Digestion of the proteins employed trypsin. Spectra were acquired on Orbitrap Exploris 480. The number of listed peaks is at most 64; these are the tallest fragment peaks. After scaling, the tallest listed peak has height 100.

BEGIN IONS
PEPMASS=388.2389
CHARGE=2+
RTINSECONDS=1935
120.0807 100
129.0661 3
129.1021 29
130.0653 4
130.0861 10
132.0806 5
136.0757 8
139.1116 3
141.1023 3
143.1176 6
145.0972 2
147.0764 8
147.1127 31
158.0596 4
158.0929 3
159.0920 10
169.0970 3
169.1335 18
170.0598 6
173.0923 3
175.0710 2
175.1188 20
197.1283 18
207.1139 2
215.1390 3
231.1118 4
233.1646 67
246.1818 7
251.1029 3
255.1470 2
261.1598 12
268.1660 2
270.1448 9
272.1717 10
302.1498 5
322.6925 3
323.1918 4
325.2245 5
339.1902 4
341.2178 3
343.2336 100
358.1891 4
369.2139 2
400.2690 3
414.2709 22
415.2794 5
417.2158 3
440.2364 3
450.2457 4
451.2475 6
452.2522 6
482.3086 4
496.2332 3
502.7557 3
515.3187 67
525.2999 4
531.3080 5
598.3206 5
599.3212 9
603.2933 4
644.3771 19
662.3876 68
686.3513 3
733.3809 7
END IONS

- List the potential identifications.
  IFTAPVK (prob. 99%)

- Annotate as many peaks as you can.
  y1 147.11, y2 246.18, y3 343.23, y4 414.27, y5 515.32, y6 662.39, b2 261.16, y1-H2O 129.10, y1-NH3 130.09, y3-H2O 325.22, y6-H2O 644.38, y6-H2O^2 322.69, a2 233.16, internal AP-CO 141.10, internal TA-CO 145.10, internal AP 169.10, internal PV-CO 169.13, internal TA 173.09, internal PV 197.13, internal APV 268.17, internal TAP 270.14, internal TAPV 369.21, internal FTAP 417.22, imm. F 120.08

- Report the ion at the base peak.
  The peak at m/z 343.2336 is assigned to y3, which represents the last 3 residues (PVK), charge 1+.

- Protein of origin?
  C1q domain-containing protein (LOC127369262, A0A8C4H1B5), residues 217 to 223 (not unique: other genes encoding it, 2).

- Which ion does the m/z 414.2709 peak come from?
  Ion y4 is the peak at m/z 414.2709: the last 4 residues (APVK), charge 1+.

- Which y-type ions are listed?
  y1, y2, y3, y4, y5 and y6.